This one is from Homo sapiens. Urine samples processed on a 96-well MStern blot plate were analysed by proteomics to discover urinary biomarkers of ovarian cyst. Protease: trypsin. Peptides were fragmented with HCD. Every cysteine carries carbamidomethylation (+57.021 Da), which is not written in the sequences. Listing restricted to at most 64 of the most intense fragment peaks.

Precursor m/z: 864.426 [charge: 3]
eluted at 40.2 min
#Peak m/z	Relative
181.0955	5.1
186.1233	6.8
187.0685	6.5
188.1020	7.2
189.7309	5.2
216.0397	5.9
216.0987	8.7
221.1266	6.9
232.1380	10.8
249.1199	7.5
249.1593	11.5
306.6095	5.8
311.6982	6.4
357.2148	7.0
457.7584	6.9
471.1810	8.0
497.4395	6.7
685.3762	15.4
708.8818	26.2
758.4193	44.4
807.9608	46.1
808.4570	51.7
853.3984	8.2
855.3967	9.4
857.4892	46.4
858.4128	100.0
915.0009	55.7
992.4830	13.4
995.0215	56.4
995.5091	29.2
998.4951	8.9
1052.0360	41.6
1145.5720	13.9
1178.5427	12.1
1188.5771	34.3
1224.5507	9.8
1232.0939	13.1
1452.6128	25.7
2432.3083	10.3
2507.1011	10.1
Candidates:
#1 QSSGENCDVVVNTLGKRAPAFEGR, 0.90
Modified residues: only the fixed ones; Monoisotopic mass: 2590.2558 Da; Bond coverage: 11 of 23; Measured neutral mass: 2590.256 Da
Interpreted peaks:
ion	m/z
y2	232.14
y3^2+	181.10
y13^2+	708.88
y14^2+	758.42
y15^2+	807.96
y16^2+	857.49
y17^2+	915.00
y18^2+	995.02
y19^2+	1052.04
y22^2+	1188.58
y23^2+	1232.09
b2	216.10
b5-18	471.18
b19-17^2+	998.50
a2	188.10
prec-18^3+	858.41
internal-GK	186.12
internal-GE	187.07
y15^2+ 13C	808.46